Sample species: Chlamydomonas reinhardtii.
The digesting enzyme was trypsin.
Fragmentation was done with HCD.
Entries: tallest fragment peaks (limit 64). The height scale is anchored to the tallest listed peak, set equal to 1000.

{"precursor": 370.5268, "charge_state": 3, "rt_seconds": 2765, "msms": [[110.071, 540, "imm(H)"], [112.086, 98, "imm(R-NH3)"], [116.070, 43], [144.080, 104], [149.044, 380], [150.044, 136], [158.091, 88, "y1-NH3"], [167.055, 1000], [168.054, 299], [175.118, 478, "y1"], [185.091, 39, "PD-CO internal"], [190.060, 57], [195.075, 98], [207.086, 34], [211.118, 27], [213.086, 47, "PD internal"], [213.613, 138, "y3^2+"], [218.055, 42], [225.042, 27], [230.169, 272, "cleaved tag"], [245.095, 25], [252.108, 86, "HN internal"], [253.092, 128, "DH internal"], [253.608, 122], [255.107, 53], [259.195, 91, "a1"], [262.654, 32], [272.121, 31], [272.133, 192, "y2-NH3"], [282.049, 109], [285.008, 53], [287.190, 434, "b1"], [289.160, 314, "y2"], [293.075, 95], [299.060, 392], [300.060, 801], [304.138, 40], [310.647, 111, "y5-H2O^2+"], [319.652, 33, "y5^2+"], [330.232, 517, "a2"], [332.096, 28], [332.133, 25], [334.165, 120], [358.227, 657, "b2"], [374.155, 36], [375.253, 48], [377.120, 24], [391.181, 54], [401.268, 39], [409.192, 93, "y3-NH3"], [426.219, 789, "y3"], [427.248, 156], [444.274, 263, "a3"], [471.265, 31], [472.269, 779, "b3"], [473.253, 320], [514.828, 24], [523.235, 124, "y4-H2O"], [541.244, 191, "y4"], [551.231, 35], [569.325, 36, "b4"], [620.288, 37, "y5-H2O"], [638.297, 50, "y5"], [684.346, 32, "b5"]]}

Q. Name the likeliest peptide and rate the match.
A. (+229.16)-GANPDHNR
Probability: 99%

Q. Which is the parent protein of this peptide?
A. EF-hand domain-containing protein (CHLRE_03g197500v5, A0A2K3DYQ5), residues 443 to 450.